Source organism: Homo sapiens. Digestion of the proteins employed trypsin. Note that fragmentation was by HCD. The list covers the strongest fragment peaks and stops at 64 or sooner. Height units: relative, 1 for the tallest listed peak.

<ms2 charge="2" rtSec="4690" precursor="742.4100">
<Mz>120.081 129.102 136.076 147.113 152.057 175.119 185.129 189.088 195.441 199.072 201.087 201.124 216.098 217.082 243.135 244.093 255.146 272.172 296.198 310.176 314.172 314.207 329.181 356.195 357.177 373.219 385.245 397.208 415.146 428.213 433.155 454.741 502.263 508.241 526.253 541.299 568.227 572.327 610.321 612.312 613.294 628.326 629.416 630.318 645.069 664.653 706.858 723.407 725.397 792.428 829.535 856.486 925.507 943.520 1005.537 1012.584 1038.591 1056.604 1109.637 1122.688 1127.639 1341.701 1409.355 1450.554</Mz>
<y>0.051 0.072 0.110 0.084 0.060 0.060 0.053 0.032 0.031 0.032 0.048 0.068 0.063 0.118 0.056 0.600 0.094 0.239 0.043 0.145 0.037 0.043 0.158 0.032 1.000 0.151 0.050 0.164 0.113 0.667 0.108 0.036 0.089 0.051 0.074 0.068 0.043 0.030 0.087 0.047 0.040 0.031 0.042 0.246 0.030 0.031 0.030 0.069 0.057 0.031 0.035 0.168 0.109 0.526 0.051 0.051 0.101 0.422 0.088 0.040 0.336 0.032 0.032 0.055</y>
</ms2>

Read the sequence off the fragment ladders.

The precursor has m/z 742.4100 and charge 2+, which gives a neutral mass of 1482.805 Da.

y fragments, read from the C-terminus, starting with one water and one proton (19.018):
y1 175.119: +156.101 = R
y2 272.172: +97.053 = P
y3 373.219: +101.047 = T
y4 502.263: +129.044 = E
y5 630.318: +128.055 = Q
y7 856.486: +226.168 = perhaps L/I + L/I
y8 943.520: +87.034 = S
y9 1056.604: +113.084 = L/I
y10 1127.639: +71.035 = A
Gap from the last y ion to MH+: 356.17 = a gap, not read here

Beginning at a proton (1.007), read the b ions from the N-terminus:
b2 244.093: +243.086 = a gap consistent with D + Q, or E + N, or G + W
b3 357.177: +113.084 = L/I
b4 428.213: +71.036 = A
b5 541.299: +113.086 = L/I
b6 628.326: +87.027 = S

Reading, N- to C-terminus: [243.086]LALS[226.168]QETPR (unresolved stretches are given as masses). Each L may be isoleucine.

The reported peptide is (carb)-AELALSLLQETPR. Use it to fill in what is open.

(carb)-AE accounts for the 243.086 gap (calc. 243.086).
LL accounts for the 226.168 gap (calc. 226.168).
The peptide's calculated mass is 1482.804 Da.

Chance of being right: 99%
Ion assignments: b3 = 357.177, b4 = 428.213, b2 = 244.093, y8 = 943.520, y9 = 1056.604, y10 = 1127.639, y5 = 630.318, y2 = 272.172, y7 = 856.486, a3 = 329.181, y3 = 373.219, y8-H2O = 925.507, y9-H2O = 1038.591, y2-NH3 = 255.146, y4 = 502.263, y10-H2O = 1109.637, b6-H2O = 610.321, b7-H2O = 723.407, int(LS) = 201.124, b5 = 541.299, a2 = 216.098, y1 = 175.119, y6-H2O = 725.397, int(EL) = 243.135, int(LA) = 185.129, int(LALS) = 385.245, y5-H2O = 612.312, int(LSL-H2O) = 296.198, int(LSL) = 314.207, y5-NH3 = 613.294, int(ELA) = 314.172, y3-NH3 = 356.195, b6 = 628.326